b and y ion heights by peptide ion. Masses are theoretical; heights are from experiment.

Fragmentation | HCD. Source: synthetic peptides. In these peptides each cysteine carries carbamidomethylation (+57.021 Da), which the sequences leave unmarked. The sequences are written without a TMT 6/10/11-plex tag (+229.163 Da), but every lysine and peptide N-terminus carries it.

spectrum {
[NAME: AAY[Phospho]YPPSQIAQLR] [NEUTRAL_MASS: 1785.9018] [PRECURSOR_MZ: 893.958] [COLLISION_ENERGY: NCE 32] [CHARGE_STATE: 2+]
Ion m/z	rel. int.	ion
175.119	37	y1
288.203	8	y2
301.207	68	b1
372.244	38	b2
416.262	8	y3
487.299	20	y4
505.293	8	y9^2
600.383	9	y5
615.274	49	b3
728.441	8	y6
778.337	88	b4
875.390	11	b5
912.526	19	y8
1009.579	100	y9
1059.475	3	b7
1172.642	19	y10
1187.534	4	b8
1300.618	7	b9
1371.655	6	b10
1415.672	9	y11
1486.709	22	y12
1499.713	4	b11
}

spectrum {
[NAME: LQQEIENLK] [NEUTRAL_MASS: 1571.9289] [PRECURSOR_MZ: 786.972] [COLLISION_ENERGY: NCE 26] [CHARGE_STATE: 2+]
Ion m/z	rel. int.	ion
343.254	100	b1
376.276	85	y1
471.313	62	b2
489.360	31	y2
599.371	38	b3
603.403	62	y3
728.414	77	b4
732.445	54	y4
841.498	46	b5
845.529	54	y5
970.541	54	b6
974.572	38	y6
1084.584	38	b7
1102.631	46	y7
1197.668	46	b8
1230.689	62	y8
}

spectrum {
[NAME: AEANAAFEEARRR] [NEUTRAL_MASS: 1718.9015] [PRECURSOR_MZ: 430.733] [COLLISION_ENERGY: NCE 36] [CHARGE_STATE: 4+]
Ion m/z	rel. int.	ion
175.119	39	y1
279.683	8	y4^2
301.207	29	b1
321.842	9	y7^3
344.204	14	y5^2
408.725	27	y6^2
430.250	100	b2
482.260	88	y7^2
501.287	69	b3
517.778	41	y8^2
553.297	24	y9^2
610.318	6	y10^2
615.330	63	b4
686.367	17	b5
757.404	4	b6
}

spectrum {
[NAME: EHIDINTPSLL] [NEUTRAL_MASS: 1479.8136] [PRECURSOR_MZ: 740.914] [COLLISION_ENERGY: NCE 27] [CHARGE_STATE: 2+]
Ion m/z	rel. int.	ion
245.186	13	y2
332.218	3	y3
359.213	2	b1
419.237	7	b5^2
429.271	100	y4
476.258	32	b6^2
496.272	6	b2
526.782	76	b7^2
530.318	14	y5
575.309	11	b8^2
609.356	11	b3
618.825	58	b9^2
644.361	4	y6
675.367	14	b10^2
724.383	16	b4
837.467	17	b5
951.510	23	b6
1052.557	54	b7
1236.642	2	b9
}

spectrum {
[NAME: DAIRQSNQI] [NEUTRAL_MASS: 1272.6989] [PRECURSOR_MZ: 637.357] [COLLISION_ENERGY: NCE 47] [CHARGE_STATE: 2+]
Ion m/z	rel. int.	ion
132.102	6	y1
260.160	3	y2
343.213	20	b4^2
345.197	54	b1
416.234	100	b2
450.759	3	b6^2
507.780	12	b7^2
529.318	76	b3
571.809	5	b8^2
685.419	15	b4
745.395	7	y6
900.510	3	b6
929.516	36	y8
1014.553	4	b7
}

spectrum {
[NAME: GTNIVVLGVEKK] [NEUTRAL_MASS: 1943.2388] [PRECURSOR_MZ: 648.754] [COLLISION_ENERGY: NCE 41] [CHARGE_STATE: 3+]
Ion m/z	rel. int.	ion
287.192	13	b1
367.270	16	y2^2
376.276	32	y1
388.239	15	b2
431.792	8	y3^2
481.326	7	y4^2
502.282	86	b3
509.837	20	y5^2
566.379	19	y6^2
615.366	100	b4
615.913	14	y7^2
665.447	11	y8^2
714.435	83	b5
721.989	3	y9^2
733.534	17	y2
779.011	3	y10^2
784.992	5	b11^2
813.503	47	b6
829.534	1	y11^2
862.576	25	y3
926.587	17	b7
961.645	7	y4
983.609	14	b8
1018.666	38	y5
1082.677	6	b9
1131.750	23	y6
1211.720	5	b10
1230.819	17	y7
1329.887	8	y8
}